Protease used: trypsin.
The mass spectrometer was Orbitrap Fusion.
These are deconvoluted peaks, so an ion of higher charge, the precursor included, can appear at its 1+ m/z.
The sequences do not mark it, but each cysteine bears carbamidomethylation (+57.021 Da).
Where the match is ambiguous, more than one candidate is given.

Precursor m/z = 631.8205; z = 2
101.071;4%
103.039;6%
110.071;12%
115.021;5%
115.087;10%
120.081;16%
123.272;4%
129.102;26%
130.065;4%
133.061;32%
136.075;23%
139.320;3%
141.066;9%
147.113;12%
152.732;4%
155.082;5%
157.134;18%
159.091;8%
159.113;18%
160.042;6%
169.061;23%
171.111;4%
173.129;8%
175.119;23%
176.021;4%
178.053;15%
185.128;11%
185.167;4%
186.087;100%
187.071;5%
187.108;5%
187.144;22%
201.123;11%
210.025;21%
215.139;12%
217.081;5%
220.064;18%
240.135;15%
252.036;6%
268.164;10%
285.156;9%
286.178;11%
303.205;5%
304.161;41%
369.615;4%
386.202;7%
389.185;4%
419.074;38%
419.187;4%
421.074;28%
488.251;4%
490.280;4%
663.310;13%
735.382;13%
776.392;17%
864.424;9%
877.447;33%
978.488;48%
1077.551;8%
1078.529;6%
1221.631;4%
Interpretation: ANVTTLMLDER, 90%
Modified residues: none
Formula: C52H91N15O19S
Calculated monoisotopic mass: 1261.6336 Da
Explained intensity: 38%
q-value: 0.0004
Residues the ladder does not order: A1-N2, M7-L8
Fragment ions:
169.06 b2-NH3
175.12 y1
186.09 b2
285.16 b3
304.16 y2
386.20 b4
419.19 y3
663.31 y5
776.39 y6
877.45 y7
978.49 y8
1077.55 y9